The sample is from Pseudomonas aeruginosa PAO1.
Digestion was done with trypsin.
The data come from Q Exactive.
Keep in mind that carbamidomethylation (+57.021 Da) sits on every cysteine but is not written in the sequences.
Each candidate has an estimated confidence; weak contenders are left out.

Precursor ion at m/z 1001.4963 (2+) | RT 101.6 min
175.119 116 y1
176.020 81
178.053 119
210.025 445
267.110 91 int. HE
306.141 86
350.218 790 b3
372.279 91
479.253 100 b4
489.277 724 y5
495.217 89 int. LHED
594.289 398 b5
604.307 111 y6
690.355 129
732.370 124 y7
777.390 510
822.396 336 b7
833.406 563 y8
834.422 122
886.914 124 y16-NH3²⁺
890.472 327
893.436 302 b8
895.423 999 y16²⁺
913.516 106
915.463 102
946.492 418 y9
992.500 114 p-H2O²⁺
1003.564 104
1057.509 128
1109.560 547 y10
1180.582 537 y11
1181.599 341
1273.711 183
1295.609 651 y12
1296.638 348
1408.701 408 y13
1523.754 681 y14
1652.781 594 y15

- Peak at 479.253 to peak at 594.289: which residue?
  The spacing comes out at 115.036. That corresponds to aspartate (D), residue mass 115.027.

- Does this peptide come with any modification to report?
  Nope.

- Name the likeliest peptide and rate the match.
  1. VLHEDLDAYLTQDGSVAR [0.99]

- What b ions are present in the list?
  b3, b4, b5, b7 and b8.

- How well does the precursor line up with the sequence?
  The error is -1.1 ppm relative to the theoretical m/z of 1001.4974.

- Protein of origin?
  Lipoamide acyltransferase component of branched-chain alpha-keto acid dehydrogenase complex (bkdB, Q9I1M0), residues 168 to 185.

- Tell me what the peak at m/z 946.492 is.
  m/z: 946.492 | Ion: y9 | Description: the last 9 residues (LTQDGSVAR), charge 1+